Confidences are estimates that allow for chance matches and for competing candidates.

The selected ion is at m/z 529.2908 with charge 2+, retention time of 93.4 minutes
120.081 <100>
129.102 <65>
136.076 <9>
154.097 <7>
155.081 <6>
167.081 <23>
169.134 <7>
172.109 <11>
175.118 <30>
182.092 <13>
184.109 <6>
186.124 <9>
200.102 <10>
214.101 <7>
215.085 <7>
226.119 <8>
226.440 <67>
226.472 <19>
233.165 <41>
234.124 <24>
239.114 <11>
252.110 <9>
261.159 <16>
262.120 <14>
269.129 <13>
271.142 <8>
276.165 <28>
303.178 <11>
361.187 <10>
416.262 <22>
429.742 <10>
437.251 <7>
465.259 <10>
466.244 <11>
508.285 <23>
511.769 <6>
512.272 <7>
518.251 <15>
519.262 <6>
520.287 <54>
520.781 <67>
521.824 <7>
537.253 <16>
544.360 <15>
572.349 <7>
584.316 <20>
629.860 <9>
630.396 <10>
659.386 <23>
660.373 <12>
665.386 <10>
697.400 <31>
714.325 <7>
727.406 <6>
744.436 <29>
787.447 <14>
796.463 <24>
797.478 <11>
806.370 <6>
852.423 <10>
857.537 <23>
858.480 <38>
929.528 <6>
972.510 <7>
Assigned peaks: 175.12 (y1) | 303.18 (y2) | 416.26 (y3) | 544.36 (y4) | 659.39 (y5) | 787.45 (y6) | 858.48 (y7) | 429.74 (y7^2) | 929.53 (y8) | 465.26 (y8^2) | 200.10 (b2) | 271.14 (b3) | 182.09 (b2-H2O) | 172.11 (a2) | 520.29 (p-H2O^2) | 520.78 (p-NH3^2)
Interpretation: QAAQDKLQR (0.99)
Modifications: none | Calculated monoisotopic mass: 1056.5676 Da | Error: -0.5 ppm | Intensity explained: 29% | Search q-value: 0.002 | Taxon: Homo sapiens | Termini: one end was not made by the enzyme

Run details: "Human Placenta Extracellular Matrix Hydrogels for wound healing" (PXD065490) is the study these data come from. Source species: Homo sapiens. Conditions of this sample: material: decellularized placental extracellular matrix. The digestion used trypsin. Instrument | Orbitrap Exploris 480.